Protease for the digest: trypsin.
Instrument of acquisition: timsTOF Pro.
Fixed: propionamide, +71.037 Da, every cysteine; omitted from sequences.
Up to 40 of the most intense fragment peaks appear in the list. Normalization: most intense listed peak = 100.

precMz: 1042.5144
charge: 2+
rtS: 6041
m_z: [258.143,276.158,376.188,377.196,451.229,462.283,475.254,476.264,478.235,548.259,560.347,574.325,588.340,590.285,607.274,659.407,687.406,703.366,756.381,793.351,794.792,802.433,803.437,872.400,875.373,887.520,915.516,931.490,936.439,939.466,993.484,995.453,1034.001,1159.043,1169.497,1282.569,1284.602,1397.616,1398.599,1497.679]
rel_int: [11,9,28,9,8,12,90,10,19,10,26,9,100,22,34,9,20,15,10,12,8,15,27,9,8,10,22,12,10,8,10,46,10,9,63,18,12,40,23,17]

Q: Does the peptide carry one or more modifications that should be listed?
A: No modification to report.

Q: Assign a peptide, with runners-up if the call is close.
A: VIFDIVDLCTTWEAMEK
ID confidence: almost certain

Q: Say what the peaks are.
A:
  258.14 y2-H2O+
  276.16 y2+
  376.19 internal IFD
  475.25 b4+
  478.24 y4+
  560.35 a5+
  588.34 b5+
  607.27 y5+
  687.41 b6+
  793.35 y6+
  802.43 b7+
  887.52 a8+
  915.52 b8+
  936.44 y15++
  995.45 y8+
  1034.00 prec-NH3++
  1169.50 y9+
  1282.57 y10+
  1397.62 y11+

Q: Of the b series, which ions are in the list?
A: b4, b5, b6, b7 and b8.

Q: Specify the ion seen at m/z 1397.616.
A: The peak at m/z 1397.616 is assigned to y11+, which represents the last 11 residues (DLCTTWEAMEK), charge 1+.